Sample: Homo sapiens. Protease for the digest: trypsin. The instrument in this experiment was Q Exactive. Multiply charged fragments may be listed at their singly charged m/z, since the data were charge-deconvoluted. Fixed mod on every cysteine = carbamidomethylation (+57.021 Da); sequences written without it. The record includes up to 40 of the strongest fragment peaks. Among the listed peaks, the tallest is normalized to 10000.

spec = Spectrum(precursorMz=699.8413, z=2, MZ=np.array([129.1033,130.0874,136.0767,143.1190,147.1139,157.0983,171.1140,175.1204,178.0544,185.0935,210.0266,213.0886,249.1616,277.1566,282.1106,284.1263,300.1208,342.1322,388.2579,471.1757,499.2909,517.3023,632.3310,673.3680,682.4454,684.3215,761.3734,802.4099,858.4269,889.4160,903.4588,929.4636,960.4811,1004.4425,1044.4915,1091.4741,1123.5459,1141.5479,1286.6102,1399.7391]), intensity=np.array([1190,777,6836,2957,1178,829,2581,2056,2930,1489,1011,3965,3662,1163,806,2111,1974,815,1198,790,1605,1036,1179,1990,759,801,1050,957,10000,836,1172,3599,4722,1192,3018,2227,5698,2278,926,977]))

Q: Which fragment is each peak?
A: 147.1139 [y1+], 388.2579 [y4+], 517.3023 [y5+], 632.3310 [y6+], 761.3734 [y7+], 858.4269 [y8+], 929.4636 [y9+], 1044.4915 [y10+], 1141.5479 [y11+], 171.1140 [b2+], 129.1033 [y1-H2O+], 130.0874 [y1-NH3+], 499.2909 [y5-H2O+], 143.1190 [a2+], 157.0983 [int. SP-CO], 185.0935 [int. SP], 213.0886 [int. PD], 282.1106 [int. SPD-H2O], 284.1263 [int. PDA], 300.1208 [int. SPD], 342.1322 [int. PED], 471.1757 [int. PEDE]

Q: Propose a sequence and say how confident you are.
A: GLSPDAPEDEAGIK
ID confidence: 99%

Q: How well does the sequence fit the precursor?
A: The m/z calculates to 699.8410, so the error is +0.4 ppm.

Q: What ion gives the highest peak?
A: m/z 858.4269 corresponds to y8+, i.e. the last 8 residues (PEDEAGIK), charge 1+.

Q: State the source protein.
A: Acyl-protein thioesterase 2 (LYPLA2, O95372), residues 80 to 93.

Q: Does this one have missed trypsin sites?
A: Count: 0.